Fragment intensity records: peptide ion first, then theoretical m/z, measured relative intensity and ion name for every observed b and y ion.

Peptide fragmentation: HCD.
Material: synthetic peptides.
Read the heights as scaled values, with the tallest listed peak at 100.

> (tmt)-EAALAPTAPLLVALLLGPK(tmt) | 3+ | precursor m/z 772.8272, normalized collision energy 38
376.276 30 y1+
473.328 62 y2+
501.287 4 b3+
530.350 100 y3+
614.371 14 b4+
643.434 28 y4+
685.408 54 b5+
756.518 11 y5+
869.602 3 y6+
883.509 7 b7+
940.639 3 y7+
954.546 56 b8+
1164.683 6 b10+

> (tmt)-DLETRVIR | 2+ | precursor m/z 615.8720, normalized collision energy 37
175.119 84 y1+
288.203 11 y2+
322.714 13 y5++
345.197 64 b1+
387.271 12 y3+
422.740 25 b5++
443.777 100 y7++
458.281 21 b2+
472.274 11 b6++
528.816 26 b7++
543.373 3 y4+
587.324 59 b3+
644.420 24 y5+
688.371 10 b4+
773.463 6 y6+
844.473 12 b5+
886.547 31 y7+
943.541 6 b6+

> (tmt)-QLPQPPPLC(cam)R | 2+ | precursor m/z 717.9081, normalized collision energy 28
175.119 21 y1+
335.150 3 y2+
358.229 91 b1+
370.200 1 y6++
471.313 66 b2+
539.297 2 y9++
545.286 4 y4+
568.366 3 b3+
642.339 9 y5+
696.424 47 b4+
739.392 49 y6+
793.477 2 b5+
867.451 4 y7+
964.503 100 y8+
1077.587 27 y9+